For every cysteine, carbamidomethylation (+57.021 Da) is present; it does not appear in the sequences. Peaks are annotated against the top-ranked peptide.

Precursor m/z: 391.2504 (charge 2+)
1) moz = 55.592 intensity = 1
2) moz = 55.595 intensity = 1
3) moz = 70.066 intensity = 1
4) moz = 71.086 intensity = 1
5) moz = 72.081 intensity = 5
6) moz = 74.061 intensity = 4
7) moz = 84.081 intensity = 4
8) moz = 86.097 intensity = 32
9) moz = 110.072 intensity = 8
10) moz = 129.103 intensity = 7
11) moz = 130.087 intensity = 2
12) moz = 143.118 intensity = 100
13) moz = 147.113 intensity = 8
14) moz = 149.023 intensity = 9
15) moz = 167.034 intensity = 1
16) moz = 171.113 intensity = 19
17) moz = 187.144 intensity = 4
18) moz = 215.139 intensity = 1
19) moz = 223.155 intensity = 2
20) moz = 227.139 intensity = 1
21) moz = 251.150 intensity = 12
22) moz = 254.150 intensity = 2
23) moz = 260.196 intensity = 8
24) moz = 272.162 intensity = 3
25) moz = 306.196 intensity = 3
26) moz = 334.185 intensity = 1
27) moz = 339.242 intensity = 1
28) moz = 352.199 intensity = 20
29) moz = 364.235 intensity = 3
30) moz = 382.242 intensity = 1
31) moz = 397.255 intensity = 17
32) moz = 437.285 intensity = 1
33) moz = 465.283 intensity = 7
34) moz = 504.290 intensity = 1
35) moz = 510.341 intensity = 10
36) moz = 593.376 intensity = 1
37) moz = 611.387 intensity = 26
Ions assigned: {"y1": 147.11, "y2": 260.20, "y3": 397.26, "y4": 510.34, "y5": 611.39, "y5²⁺": 306.20, "b2": 171.11, "b3": 272.16, "y1-H2O": 129.10, "y1-NH3": 130.09, "y5-H2O": 593.38, "b3-H2O": 254.15, "b5-H2O": 504.29, "a2": 143.12, "prec-H2O²⁺": 382.24, "int. LT-CO": 187.14, "int. LT": 215.14, "int. LH-CO": 223.16, "int. LH": 251.15, "int. TLH-H2O": 334.19, "int. TLH": 352.20, "int. LHL": 364.24, "int. LTLH": 465.28, "immonium T": 74.06, "immonium K-NH3": 84.08, "immonium L/I": 86.10, "immonium H": 110.07}
Ranked matches:
  GLTLHLK (confidence 99%)
Mods: none
Elemental formula: C36H64N10O9
Calculated monoisotopic mass: 780.4858 Da
Bond coverage: 5 of 6
Protein: Complement C1r subcomponent (C1R, P00736)
Residues: 229-235
Protein's organism: Homo sapiens
Neutral mass: 780.486 Da
Order not shown by the fragments: G1-L2

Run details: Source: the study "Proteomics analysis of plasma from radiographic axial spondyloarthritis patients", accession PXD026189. Organism of origin: Homo sapiens. Conditions of this sample: material: depleted plasma; treatment: adalimumab; clinical group: axial spondyloarthritis, non-responder. Enzyme used for proteolysis: trypsin. Instrument = Q Exactive HF.